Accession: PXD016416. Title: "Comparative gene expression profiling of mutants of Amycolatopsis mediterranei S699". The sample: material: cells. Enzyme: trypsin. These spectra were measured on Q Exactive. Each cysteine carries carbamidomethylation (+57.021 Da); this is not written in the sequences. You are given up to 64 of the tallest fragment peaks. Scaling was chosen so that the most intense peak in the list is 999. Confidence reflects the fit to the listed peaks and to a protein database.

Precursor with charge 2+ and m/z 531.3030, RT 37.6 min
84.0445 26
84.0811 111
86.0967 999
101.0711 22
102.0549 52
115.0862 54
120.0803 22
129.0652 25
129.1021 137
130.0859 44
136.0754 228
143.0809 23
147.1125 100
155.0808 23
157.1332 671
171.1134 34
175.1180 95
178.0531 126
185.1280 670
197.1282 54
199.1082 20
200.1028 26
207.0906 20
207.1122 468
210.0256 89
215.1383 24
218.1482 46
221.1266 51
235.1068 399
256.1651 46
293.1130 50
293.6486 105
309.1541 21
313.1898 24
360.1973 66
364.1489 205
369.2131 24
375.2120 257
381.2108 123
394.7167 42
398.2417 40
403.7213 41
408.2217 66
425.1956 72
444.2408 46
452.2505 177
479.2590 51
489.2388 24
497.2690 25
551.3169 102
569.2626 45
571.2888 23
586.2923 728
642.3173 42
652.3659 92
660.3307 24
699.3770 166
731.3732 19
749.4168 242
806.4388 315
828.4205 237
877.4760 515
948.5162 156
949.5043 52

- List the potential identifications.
  LAAGPTVAYAK
How sure: confident

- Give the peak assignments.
  147.1125: y1 +K
218.1482: y2 +A
381.2108: y3 +Y
452.2505: y4 +A
551.3169: y5 +V
652.3659: y6 +T
749.4168: y7 +P
375.2120: y7 2+
806.4388: y8 +G
403.7213: y8 2+
877.4760: y9 +A
948.5162: y10 +A
185.1280: b2 +LA
256.1651: b3 +A
313.1898: b4 +G
129.1021: y1-H2O
130.0859: y1-NH3
394.7167: y8-H2O 2+
157.1332: a2
101.0711: AG-CO internal
115.0862: AA-CO internal
129.0652: AG internal
143.0809: AA internal
155.0808: GP internal
171.1134: VA internal
199.1082: PT internal
200.1028: AAG internal
369.2131: PTVA internal
84.0811: imm K-NH3
86.0967: imm L/I
136.0754: imm Y
Likely also present: AYELPEANR (2+), giving y1 175.1180, b2 235.1068, y3 360.1973, b3 364.1489, y4 489.2388, y5 586.2923, y6 699.3770, y7 828.4205